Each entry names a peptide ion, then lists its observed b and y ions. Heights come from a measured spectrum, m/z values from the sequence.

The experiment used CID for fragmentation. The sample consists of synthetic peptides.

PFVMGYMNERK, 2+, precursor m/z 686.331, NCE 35
245.128; 30 (b2)
303.214; 11 (y2)
344.197; 36 (b3)
432.257; 4 (y3)
449.216; 2 (y7^2)
475.237; 6 (b4)
514.736; 6 (y8^2)
532.259; 5 (b5)
546.299; 12 (y4)
564.270; 37 (y9^2)
613.278; 15 (b10^2)
637.805; 24 (y10^2)
677.340; 100 (y5)
695.322; 3 (b6)
826.363; 4 (b7)
840.403; 16 (y6)
897.425; 59 (y7)
940.406; 1 (b8)
1028.465; 58 (y8)
1069.448; 9 (b9)
1127.534; 25 (y9)
1225.549; 6 (b10)
1274.602; 2 (y10)

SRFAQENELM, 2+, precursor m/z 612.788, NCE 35
244.140; 6 (b2)
263.142; 13 (y2)
391.209; 2 (b3)
392.185; 2 (y3)
417.199; 3 (b7^2)
462.246; 9 (b4)
481.720; 23 (b8^2)
506.228; 7 (y4)
538.262; 100 (b9^2)
569.271; 2 (y9^2)
590.305; 22 (b5)
635.271; 5 (y5)
719.347; 13 (b6)
763.329; 5 (y6)
833.390; 8 (b7)
834.366; 5 (y7)
962.433; 35 (b8)
981.435; 6 (y8)
1075.517; 23 (b9)

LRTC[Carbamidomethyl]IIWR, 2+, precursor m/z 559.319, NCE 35
175.119; 21 (y1)
270.192; 14 (b2)
322.681; 1 (b5^2)
361.198; 20 (y2)
371.240; 5 (b3)
424.726; 3 (y6^2)
472.263; 7 (b7^2)
474.282; 27 (y3)
502.777; 24 (y7^2)
531.271; 16 (b4)
587.366; 17 (y4)
644.355; 26 (b5)
747.397; 29 (y5)
757.439; 100 (b6)
848.445; 95 (y6)
943.518; 61 (b7)

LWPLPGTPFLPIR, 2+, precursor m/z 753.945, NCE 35
300.171; 11 (b2)
385.256; 2 (y3)
397.223; 5 (b3)
499.295; 31 (y9^2)
510.307; 8 (b4)
604.364; 100 (y11^2)
697.403; 5 (y12^2)
742.461; 7 (y6)
765.429; 1 (b7)
900.530; 2 (y8)
997.583; 55 (y9)
1110.667; 2 (y10)
1122.635; 2 (b10)
1207.720; 28 (y11)